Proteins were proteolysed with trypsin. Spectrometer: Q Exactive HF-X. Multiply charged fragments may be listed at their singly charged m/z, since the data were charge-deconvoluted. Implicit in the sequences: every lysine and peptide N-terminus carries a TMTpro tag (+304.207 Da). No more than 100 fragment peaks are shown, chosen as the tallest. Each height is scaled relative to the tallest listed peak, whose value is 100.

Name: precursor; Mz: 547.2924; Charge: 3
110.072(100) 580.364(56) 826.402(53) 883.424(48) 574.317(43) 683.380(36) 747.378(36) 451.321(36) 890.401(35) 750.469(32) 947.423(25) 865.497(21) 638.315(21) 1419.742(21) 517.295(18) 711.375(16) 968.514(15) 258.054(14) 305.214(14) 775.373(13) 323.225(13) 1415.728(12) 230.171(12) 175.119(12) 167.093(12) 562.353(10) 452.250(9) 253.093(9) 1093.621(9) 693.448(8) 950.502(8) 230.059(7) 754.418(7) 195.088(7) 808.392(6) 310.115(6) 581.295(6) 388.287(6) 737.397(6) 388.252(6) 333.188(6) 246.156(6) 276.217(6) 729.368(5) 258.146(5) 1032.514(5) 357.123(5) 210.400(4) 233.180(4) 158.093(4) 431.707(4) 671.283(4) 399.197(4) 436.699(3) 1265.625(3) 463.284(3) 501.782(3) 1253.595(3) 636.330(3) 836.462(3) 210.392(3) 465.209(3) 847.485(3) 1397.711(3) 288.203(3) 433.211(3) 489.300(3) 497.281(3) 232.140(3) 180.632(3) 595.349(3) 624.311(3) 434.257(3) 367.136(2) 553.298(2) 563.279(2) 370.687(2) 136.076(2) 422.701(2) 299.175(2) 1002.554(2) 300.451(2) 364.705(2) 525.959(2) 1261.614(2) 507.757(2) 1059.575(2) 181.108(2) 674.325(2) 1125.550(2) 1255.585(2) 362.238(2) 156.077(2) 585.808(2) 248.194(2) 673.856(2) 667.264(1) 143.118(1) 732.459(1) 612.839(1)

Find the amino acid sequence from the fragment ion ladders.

Neutral precursor mass: 1638.855 Da, from m/z 547.2924 at charge 3+.

y-ion series, C-terminus onward, starting at 19.018 (water plus a proton):
y1 451.321: +432.303 = K(+304.21)
y2 580.364: +129.043 = E
y3 693.448: +113.084 = L/I
y4 750.469: +57.021 = G
y5 865.497: +115.028 = D
y6 1002.554: +137.057 = H
y7 1059.575: +57.021 = G
Beyond the last y ion, up to the whole peptide (MH+): 580.29 = a mass that would fit E + M(+15.99), after taking off the terminal +304.21

With a proton (1.007) as the starting point, the b ladder from the N-terminus reads:
b1 452.250: +451.243 = M(+15.99) with the terminal +304.21
b2 581.295: +129.045 = E
b3 638.315: +57.020 = G
b4 775.373: +137.058 = H
b5 890.401: +115.028 = D
b6 947.423: +57.022 = G
Step from the final b ion to the whole peptide (MH+ - H2O): 674.43 = a gap of unknown composition

Peptide matched to the spectrum: M(+15.99)EGHDGIEK, computed mass 1638.853 Da. Caveat: nothing in these steps tells L from I.

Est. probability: 99%
Marked peaks: 110.072 imm. H, 580.364 y2+, 826.402 b5-CH4SO+, 883.424 b6-CH4SO+, 574.317 b3-CH4SO+, 747.378 a4+, 451.321 y1+, 890.401 b5+, 750.469 y4+, 947.423 b6+, 865.497 y5+, 638.315 b3+, 517.295 b2-CH4SO+, 711.375 b4-CH4SO+, 305.214 cleaved tag, 775.373 b4+, 562.353 y2-H2O+, 452.250 b1+, 693.448 y3+, 310.115 int(GHD), 581.295 b2+, 436.699 b5-H2O++, 501.782 y6++, 465.209 b6-H2O++, 847.485 y5-H2O+, 367.136 int(GHDG), 553.298 a2+, 563.279 b2-H2O+, 1002.554 y6+, 525.959 p-CH4SO+++, 1059.575 y7+, 1125.550 b8-CH4SO+, 585.808 y8-H2O++, 732.459 y4-H2O+